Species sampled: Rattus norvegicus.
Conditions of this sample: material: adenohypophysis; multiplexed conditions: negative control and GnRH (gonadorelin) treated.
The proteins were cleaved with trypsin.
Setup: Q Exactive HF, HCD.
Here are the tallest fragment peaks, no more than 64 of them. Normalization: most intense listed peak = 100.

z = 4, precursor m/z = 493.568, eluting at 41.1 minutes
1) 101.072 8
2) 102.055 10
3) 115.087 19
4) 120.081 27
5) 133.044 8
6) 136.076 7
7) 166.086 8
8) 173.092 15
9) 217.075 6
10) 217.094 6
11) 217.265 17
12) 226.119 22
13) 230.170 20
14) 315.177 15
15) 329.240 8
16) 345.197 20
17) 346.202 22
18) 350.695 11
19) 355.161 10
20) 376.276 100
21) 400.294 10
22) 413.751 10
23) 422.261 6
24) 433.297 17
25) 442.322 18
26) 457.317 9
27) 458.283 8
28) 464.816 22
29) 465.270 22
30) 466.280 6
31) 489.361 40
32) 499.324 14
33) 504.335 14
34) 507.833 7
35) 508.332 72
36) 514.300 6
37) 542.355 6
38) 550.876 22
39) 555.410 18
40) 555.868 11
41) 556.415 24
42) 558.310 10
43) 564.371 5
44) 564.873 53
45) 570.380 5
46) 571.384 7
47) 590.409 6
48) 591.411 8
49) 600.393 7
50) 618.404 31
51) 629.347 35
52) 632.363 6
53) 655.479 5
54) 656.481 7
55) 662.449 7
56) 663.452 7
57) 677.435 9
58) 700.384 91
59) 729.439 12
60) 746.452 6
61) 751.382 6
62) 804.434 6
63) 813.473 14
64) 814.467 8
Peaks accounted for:
101.072 imm Q
102.055 imm E
230.170 tag ion
355.161 int PQE
376.276 y1
400.294 b3++
413.751 y5-NH3++
422.261 y5++
464.816 b4++
489.361 y2
499.324 b5-H2O++
508.332 b5++
555.868 b6-H2O++
564.873 b6++
600.393 y3-H2O
618.404 y3
677.435 b8++
729.439 y4-NH3
Best hit: [TMT6plex]-K[TMT6plex]LVESLPQEIK[TMT6plex] (0.99)
Elemental formula: C82[13C]12H162N17[15N]3O24
Backbone bonds with an ion: 7 of 10
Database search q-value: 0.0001
Protein: Large ribosomal subunit protein bL12m (Mrpl12, D3ZXF9)
Location: 241-251
Order not fixed by the main ion series: K1-V3, P7-Q8